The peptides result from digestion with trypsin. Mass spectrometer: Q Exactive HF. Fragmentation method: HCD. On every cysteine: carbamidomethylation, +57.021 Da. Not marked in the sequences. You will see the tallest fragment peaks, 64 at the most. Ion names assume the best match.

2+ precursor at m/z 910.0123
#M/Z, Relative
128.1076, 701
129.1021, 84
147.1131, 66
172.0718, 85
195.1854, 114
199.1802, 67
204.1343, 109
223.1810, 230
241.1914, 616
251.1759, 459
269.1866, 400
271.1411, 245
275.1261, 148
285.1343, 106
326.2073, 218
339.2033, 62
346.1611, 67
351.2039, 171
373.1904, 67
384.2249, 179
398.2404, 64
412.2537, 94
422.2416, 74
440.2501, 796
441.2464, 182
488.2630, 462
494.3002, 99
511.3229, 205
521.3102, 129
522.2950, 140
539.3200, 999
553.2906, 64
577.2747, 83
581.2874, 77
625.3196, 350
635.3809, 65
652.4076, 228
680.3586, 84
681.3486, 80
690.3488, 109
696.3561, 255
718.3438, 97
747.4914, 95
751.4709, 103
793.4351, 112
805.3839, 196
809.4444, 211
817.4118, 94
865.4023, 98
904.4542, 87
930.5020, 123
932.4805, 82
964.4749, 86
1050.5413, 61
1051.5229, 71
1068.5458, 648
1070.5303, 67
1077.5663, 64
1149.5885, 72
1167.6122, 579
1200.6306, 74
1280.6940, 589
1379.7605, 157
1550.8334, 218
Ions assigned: 147.1131 is y1; 204.1343 is y2; 351.2039 is y3; 488.2630 is y4; 625.3196 is y5; 696.3561 is y6; 809.4444 is y7; 1068.5458 is y9; 1167.6122 is y10; 1280.6940 is y11; 1379.7605 is y12; 1550.8334 is y14; 269.1866 is b2; 326.2073 is b3; 440.2501 is b4; 539.3200 is b5; 652.4076 is b6; 751.4709 is b7; 129.1021 is y1-H2O; 1051.5229 is y9-NH3; 251.1759 is b2-H2O; 422.2416 is b4-H2O; 521.3102 is b5-H2O; 522.2950 is b5-NH3; 635.3809 is b6-NH3; 128.1076 is a1; 241.1914 is a2; 412.2537 is a4; 511.3229 is a5; 172.0718 is int GN; 271.1411 is int GNV; 275.1261 is int HH; 285.1343 is int HF; 346.1611 is int AHH; 373.1904 is int LVC; 384.2249 is int LGNV
Candidate peptides:
1. [+42.0106]-LLGNVLVCVLAHHFGK (confidence 50%)
2. something unlisted (confidence 50%)
Observed mass: 1818.010 Da